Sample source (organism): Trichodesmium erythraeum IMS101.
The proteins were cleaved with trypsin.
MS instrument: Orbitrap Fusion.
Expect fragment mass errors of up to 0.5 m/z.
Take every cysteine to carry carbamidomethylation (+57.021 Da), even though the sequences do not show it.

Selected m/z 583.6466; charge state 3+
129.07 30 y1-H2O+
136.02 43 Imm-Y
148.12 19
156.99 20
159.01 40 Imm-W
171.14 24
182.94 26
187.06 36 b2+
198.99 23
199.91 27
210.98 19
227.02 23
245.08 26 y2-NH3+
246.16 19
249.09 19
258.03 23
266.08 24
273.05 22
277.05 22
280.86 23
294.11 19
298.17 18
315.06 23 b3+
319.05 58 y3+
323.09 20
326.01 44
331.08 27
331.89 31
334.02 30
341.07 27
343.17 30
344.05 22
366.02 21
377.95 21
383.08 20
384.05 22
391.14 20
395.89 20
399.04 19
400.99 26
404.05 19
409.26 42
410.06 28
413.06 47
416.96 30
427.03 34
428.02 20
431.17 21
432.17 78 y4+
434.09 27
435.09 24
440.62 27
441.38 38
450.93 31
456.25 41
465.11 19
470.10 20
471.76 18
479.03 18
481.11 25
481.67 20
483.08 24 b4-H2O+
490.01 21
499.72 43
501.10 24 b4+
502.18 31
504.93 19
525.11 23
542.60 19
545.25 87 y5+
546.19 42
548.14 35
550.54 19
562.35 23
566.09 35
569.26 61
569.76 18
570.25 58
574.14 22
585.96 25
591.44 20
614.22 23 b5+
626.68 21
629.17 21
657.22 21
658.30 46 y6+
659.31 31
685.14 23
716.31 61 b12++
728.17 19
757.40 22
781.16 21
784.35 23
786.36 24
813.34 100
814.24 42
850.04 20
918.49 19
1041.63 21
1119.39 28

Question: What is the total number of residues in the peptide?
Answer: Residues: 15.

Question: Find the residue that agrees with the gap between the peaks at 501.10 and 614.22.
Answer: Measured gap 113.12 versus residue mass 113.08: a match to leucine or isoleucine (L/I).

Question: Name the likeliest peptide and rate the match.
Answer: DAQWLLSNYLLLGDK
Confidence: near certain, 99%

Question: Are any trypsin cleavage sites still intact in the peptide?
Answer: No missed cleavages.